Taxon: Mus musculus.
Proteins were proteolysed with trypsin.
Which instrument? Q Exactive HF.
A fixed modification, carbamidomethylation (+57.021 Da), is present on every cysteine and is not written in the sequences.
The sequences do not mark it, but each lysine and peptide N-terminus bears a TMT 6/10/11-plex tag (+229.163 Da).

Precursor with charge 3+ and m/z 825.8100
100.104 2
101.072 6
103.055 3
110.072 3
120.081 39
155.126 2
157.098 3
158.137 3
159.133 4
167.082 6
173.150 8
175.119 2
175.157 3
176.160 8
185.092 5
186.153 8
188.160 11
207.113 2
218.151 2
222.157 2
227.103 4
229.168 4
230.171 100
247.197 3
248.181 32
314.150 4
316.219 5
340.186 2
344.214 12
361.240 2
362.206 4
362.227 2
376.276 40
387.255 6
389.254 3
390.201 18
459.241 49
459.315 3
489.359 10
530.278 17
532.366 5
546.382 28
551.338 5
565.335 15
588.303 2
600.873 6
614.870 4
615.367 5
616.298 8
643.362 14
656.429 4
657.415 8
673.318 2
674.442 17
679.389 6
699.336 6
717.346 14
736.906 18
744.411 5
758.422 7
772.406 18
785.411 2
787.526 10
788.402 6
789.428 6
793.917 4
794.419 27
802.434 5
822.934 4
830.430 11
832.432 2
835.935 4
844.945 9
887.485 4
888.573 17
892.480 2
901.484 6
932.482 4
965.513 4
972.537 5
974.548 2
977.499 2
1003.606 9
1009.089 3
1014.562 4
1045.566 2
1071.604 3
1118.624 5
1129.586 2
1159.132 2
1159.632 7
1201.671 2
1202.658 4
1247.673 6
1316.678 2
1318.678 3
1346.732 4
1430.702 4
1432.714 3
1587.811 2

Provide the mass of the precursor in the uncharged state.
The value is 2474.408 Da, the product of (m/z − 1.00728) and 3.

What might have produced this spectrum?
{"NDALEKVEDDTLQGLK": "90%"}

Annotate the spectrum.
101.07,imm(Q)
230.17,cleaved tag
316.22,a_1+
344.21,b_1+
376.28,y_1+
459.24,b_2+
489.36,y_2+
530.28,b_3+
546.38,y_3+
565.34,b_6++
614.87,b_7++
615.37,a_4+
643.36,b_4+
656.43,y_4-H2O+
657.42,y_4-NH3+
674.44,y_4+
679.39,b_8++
736.91,b_9++
744.41,a_5+
772.41,b_5+
785.41,b_10-H2O++
787.53,y_5+
794.42,b_10++
835.94,b_11-H2O++
844.95,b_11++
888.57,y_6+
892.48,b_12-H2O++
901.48,b_12++
965.51,b_13++
1003.61,y_7+
1009.09,y_14++
1118.62,y_8+
1247.67,y_9+
1346.73,y_10+

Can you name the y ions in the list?
y1, y2, y3, y4, y5, y6, y7, y8, y9, y10 and y14.

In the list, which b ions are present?
b1, b2, b3, b4, b5, b6, b7, b8, b9, b10, b11, b12 and b13.